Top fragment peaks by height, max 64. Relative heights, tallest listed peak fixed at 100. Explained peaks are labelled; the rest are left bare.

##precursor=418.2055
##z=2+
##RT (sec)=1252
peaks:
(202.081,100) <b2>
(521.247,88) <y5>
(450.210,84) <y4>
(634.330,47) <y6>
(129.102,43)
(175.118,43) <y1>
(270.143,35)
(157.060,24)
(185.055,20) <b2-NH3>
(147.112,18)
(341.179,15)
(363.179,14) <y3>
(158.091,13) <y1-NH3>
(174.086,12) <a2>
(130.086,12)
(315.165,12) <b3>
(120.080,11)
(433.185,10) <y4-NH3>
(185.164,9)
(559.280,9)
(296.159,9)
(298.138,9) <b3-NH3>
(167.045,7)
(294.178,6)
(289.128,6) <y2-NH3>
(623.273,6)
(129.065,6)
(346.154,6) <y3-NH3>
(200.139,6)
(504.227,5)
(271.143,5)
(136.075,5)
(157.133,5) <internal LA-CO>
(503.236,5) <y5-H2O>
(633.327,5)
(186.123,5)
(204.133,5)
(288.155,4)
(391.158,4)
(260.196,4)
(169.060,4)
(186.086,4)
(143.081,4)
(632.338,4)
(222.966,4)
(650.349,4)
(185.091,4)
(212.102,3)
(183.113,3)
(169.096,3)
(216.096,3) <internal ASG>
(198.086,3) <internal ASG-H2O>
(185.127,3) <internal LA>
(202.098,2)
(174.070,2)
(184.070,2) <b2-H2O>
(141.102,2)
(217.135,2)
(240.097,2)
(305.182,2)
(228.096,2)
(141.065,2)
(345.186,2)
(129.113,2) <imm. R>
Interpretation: SNLASGMR (99%)
PTMs: none
Elemental formula: C32H58N12O12S
Explained intensity: 61%
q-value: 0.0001
From protein: Gametocyte-specific factor 1 (Gtsf1, Q9DAN6)
Location: 142-149
Taxon: Mus musculus

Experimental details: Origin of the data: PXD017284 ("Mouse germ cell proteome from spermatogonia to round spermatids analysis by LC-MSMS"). Species sampled: Mus musculus. Sample details: material: male germ cells; fraction: fraction 2. The proteins had been digested by trypsin. Which instrument and fragmentation? Q Exactive HF and HCD.